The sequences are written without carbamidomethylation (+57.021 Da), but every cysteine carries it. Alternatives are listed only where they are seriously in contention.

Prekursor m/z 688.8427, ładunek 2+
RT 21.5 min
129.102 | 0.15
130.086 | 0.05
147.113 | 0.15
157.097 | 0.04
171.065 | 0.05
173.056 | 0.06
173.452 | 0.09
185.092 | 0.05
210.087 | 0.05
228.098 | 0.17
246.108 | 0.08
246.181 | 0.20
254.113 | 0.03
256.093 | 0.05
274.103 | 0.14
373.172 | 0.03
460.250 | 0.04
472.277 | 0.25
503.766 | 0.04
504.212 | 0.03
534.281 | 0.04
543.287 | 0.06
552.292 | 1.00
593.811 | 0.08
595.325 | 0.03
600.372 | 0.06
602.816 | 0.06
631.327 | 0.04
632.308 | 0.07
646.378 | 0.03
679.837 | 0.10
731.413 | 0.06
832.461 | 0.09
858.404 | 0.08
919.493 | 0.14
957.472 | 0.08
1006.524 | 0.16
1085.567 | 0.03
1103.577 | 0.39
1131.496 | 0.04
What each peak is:
* 147.113 = y1
* 246.181 = y2
* 472.277 = y4
* 600.372 = y5
* 731.413 = y6
* 832.461 = y7
* 919.493 = y8
* 460.250 = y8^2
* 1006.524 = y9
* 503.766 = y9^2
* 1103.577 = y10
* 552.292 = y10^2
* 602.816 = y11^2
* 631.327 = y12^2
* 173.056 = b2
* 274.103 = b3
* 1131.496 = b11
* 129.102 = y1-H2O
* 130.086 = y1-NH3
* 1085.567 = y10-H2O
* 543.287 = y10-H2O^2
* 593.811 = y11-H2O^2
* 256.093 = b3-H2O
* 246.108 = a3
* 679.837 = precursor-H2O^2
* 157.097 = internal PS-CO
* 185.092 = internal PS
* 373.172 = internal TPSS
* 504.212 = internal PSSTM
* 632.308 = internal PSSTMK
Best hit: DGTPSSTMKPEVK - 0.99
Modifications: none | Formula: C57H97N15O22S | Monoisotopic mass: 1375.6653 Da | Precursor error: +4.0 ppm | Intensity explained: 85% | Bond coverage: 11 of 12 | Source protein: MiaB family protein (SMUL_1693, A0AA86AMF6) | Observed mass: 1375.671 Da | Order not fixed by the main ion series: P10-E11

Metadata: The study's record names Sulfurospirillum multivorans and Sulfurospirillum cavolei NBRC 109482. Sample conditions: material: cells; extract: crude extract, short SDS gel cleanup. The protease used was trypsin. Which instrument and fragmentation? Orbitrap Fusion and HCD.